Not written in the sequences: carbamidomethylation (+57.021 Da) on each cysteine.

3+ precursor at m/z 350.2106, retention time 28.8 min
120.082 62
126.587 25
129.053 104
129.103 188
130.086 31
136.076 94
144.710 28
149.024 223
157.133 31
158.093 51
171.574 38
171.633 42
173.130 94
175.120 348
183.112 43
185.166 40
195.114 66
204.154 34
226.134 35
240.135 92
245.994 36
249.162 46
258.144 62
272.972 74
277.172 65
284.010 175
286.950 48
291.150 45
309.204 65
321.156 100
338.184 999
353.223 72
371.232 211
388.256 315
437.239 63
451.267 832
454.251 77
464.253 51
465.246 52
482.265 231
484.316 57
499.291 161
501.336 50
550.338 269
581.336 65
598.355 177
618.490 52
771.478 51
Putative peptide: KELQVLYR [0.99]
PTMs: none
Calculated mass: 1047.6077 Da
Precursor error: +2.2 ppm
Backbone bonds with an ion: 6 of 7
Protein match: A-type potassium channel modulatory protein KCNIP2 (KCNIP2, Q9NS61)
Order not fixed by the main ion series: K1-E2
Annotation: 136.076 (imm(Y)), 158.093 (y1-NH3), 175.120 (y1), 226.134 (y3++), 240.135 (b2-H2O), 258.144 (b2), 321.156 (y2-NH3), 338.184 (y2), 353.223 (b3-H2O), 371.232 (b3), 451.267 (y3), 482.265 (b4-NH3), 499.291 (b4), 550.338 (y4), 581.336 (b5-NH3), 598.355 (b5)

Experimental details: Taxon: Homo sapiens. The digestion used trypsin. Fragmentation was done with HCD.